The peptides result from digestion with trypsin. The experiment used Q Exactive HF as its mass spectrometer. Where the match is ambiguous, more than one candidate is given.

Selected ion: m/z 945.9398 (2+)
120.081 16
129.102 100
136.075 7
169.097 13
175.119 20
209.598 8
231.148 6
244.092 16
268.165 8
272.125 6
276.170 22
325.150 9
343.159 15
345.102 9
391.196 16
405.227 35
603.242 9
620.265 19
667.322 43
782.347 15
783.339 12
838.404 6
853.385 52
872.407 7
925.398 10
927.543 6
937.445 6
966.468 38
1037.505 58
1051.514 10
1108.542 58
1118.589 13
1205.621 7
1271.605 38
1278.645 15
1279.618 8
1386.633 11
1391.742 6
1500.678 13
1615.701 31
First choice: FKDNDYAAIADFDMVR
Match confidence: near certain
Elemental formula: C84H123N21O27S; Calculated monoisotopic mass: 1889.8618 Da; Precursor error: +1.7 ppm; Cleavages seen: 13 of 15; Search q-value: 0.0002; Precursor neutral mass: 1889.865 Da
Matched peaks:
120.081 16 imm. F
129.102 100 n/a
136.075 7 imm. Y
169.097 13 n/a
175.119 20 y(1)+
209.598 8 n/a
231.148 6 n/a
244.092 16 n/a
268.165 8 n/a
272.125 6 n/a
276.170 22 b(2)+
325.150 9 n/a
343.159 15 n/a
345.102 9 internal-DND
391.196 16 b(3)+
405.227 35 y(3)+
603.242 9 b(5)-NH3+
620.265 19 b(5)+
667.322 43 y(5)+
782.347 15 y(6)+
783.339 12 n/a
838.404 6 n/a
853.385 52 y(7)+
872.407 7 y(15)++
925.398 10 b(8)+
927.543 6 n/a
937.445 6 n/a
966.468 38 y(8)+
1037.505 58 y(9)+
1051.514 10 n/a
1108.542 58 y(10)+
1118.589 13 n/a
1205.621 7 n/a
1271.605 38 y(11)+
1278.645 15 n/a
1279.618 8 n/a
1386.633 11 y(12)+
1391.742 6 n/a
1500.678 13 y(13)+
1615.701 31 y(14)+